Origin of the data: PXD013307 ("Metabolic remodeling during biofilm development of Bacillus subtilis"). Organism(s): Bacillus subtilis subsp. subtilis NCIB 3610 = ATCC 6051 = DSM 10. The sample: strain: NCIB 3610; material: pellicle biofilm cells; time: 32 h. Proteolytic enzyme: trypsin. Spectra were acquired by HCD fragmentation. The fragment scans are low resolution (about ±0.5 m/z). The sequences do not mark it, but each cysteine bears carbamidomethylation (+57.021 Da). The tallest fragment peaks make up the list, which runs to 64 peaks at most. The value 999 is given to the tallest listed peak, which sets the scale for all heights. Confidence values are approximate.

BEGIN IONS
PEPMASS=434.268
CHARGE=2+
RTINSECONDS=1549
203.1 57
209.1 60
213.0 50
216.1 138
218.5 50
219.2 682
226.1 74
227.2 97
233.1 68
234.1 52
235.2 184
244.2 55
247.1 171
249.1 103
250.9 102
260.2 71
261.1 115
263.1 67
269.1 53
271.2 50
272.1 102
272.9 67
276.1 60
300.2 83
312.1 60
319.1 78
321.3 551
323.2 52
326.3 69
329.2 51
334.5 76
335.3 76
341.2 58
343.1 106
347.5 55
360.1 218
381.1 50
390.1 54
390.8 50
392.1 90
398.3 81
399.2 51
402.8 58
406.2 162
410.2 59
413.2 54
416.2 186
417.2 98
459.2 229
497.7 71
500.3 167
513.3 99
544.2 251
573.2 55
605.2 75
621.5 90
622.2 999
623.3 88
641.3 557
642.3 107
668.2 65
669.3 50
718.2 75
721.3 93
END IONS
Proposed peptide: ILPPSVNK
Posterior probability: 98%
Molecular formula: C40H70N10O11
Calculated mass: 866.5226 Da
Backbone bonds with an ion: 5 of 7
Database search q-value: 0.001
Order taken from the database: P4-S5
Peak labels: 261.1: y2 | 360.1: y3 | 544.2: y5 | 641.3: y6 | 321.3: y6^2+ | 227.2: b2 | 721.3: b7 | 343.1: y3-NH3 | 209.1: b2-H2O | 642.3: y6 iso1